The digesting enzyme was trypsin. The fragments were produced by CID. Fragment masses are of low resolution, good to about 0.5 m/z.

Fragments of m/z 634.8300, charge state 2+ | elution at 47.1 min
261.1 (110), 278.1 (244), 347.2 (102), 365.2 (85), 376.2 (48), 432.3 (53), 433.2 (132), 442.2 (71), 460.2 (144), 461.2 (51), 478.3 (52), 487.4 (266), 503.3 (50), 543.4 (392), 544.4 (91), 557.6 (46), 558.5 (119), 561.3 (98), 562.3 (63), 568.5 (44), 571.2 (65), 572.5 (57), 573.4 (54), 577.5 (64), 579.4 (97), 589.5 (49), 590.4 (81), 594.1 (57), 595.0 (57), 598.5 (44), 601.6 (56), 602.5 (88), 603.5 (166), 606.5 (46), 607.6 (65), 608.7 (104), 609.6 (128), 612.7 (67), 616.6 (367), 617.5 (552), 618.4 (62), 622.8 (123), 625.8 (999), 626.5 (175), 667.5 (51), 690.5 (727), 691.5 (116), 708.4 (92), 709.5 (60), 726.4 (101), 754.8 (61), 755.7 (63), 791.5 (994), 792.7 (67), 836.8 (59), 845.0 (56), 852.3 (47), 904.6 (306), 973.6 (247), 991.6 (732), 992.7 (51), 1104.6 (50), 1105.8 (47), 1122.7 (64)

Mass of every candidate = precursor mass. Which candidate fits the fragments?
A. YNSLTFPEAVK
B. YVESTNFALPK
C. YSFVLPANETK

Option A: YNSLTFPEAVK. Matches among the b and y ions: 12 for A, 3 for B and 3 for C.

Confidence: very high
Explained peaks: b2-NH3 = 261.1, b2 = 278.1, b3-H2O = 347.2, b3 = 365.2, b4-H2O = 460.2, b4 = 478.3, y9-H2O++ = 487.4, y5 = 543.4, y5 isotope = 544.4, b5-H2O = 561.3, b5 = 579.4, precursor-H2O++ = 625.8, y6 = 690.5, y6 isotope = 691.5, b6-H2O = 708.4, b6 = 726.4, y7 = 791.5, y7 isotope = 792.7, y8 = 904.6, y9-H2O = 973.6, y9 = 991.6, y9 isotope = 992.7, b10-H2O = 1104.6, b10 = 1122.7